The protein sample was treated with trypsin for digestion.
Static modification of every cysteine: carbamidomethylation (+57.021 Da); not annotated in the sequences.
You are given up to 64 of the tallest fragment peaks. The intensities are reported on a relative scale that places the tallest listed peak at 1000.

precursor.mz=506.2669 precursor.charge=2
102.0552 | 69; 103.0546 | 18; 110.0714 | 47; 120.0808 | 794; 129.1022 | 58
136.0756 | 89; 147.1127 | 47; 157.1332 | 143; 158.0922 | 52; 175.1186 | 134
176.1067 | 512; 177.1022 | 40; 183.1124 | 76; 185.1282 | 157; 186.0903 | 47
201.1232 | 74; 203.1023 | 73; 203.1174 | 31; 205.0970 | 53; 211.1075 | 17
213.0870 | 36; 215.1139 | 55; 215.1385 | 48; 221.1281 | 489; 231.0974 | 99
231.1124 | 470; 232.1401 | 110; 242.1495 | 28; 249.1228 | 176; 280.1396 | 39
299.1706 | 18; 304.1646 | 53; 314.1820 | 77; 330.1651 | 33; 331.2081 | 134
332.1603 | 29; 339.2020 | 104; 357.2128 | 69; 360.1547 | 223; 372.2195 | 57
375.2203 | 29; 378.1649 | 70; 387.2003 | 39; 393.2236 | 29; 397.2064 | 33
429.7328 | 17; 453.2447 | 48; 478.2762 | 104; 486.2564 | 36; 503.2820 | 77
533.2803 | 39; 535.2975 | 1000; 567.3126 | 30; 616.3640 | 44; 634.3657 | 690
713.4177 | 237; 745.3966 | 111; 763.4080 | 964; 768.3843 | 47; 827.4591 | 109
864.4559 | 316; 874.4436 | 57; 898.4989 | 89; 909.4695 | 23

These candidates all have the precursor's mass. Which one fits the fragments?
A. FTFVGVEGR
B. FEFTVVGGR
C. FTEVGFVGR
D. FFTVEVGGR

Best fit: C

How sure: near certain
Assigned peaks: 102.0552 [imm(E)], 120.0808 [imm(F)], 158.0922 [y1-NH3], 175.1186 [y1], 177.1022 [int. GF-CO], 203.1023 [int. TE-CO], 205.0970 [int. GF], 213.0870 [int. TE-H2O], 215.1139 [y2-NH3], 221.1281 [a2], 231.0974 [int. TE], 231.1124 [b2-H2O], 232.1401 [y2], 249.1228 [b2], 304.1646 [int. VGF], 314.1820 [y3-NH3], 330.1651 [int. TEV], 331.2081 [y3], 360.1547 [b3-H2O], 378.1649 [b3], 478.2762 [y4], 535.2975 [y5], 634.3657 [y6], 745.3966 [y7-H2O], 763.4080 [y7], 864.4559 [y8]